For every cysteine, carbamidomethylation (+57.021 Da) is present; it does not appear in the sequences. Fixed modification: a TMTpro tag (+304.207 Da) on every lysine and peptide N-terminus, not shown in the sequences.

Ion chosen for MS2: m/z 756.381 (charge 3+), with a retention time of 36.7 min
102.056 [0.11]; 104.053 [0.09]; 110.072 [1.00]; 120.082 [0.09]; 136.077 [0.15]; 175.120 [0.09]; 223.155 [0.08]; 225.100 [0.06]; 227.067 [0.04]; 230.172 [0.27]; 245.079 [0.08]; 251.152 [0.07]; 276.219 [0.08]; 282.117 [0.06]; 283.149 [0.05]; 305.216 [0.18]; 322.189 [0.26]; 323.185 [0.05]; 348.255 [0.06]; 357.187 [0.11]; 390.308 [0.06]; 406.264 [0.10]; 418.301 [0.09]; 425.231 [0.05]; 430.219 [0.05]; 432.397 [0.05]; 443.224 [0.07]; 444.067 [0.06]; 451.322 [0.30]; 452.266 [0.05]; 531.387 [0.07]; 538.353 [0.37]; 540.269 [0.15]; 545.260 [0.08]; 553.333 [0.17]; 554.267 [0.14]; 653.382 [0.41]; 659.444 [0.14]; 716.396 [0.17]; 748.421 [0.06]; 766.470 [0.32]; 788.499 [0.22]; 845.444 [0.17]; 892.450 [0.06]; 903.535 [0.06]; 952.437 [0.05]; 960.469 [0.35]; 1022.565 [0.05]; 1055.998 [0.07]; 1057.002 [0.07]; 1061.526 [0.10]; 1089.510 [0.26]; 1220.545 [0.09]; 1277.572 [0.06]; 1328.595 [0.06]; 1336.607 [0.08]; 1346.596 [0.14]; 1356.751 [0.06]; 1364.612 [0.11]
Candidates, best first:
1. TFYEDEMGSHLDSK (99%)
Chemical formula: C87[13C]14H153N19[15N]4O33S; Matched intensity: 65%; Bonds covered: 13 of 13; Protein: A-kinase anchor protein 8-like (Akap8l, Q9R0L7); Precursor neutral mass: 2266.121 Da; Order taken from the database: none
Interpreted peaks: 102.056 -> E immonium, 104.053 -> M immonium, 110.072 -> H immonium, 120.082 -> F immonium, 136.077 -> Y immonium, 223.155 -> internal HL-CO, 225.100 -> internal SH, 227.067 -> internal ED-H2O, 245.079 -> internal ED, 251.152 -> internal HL, 305.216 -> intact tag, 406.264 -> b1, 451.322 -> y1, 452.266 -> y5++, 538.353 -> y2, 553.333 -> b2, 653.382 -> y3, 716.396 -> b3, 766.470 -> y4, 845.444 -> b4, 903.535 -> y5, 960.469 -> b5, 1089.510 -> b6, 1220.545 -> b7, 1277.572 -> b8, 1336.607 -> a9, 1346.596 -> b9-H2O, 1364.612 -> b9

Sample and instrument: Origin (species): Mus musculus. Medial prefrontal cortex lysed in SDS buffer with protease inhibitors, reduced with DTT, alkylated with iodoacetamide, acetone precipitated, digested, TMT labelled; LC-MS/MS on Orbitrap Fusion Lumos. Conditions of this sample: material: medial prefrontal cortex. Enzyme: trypsin. The peptides were measured on Orbitrap Fusion Lumos.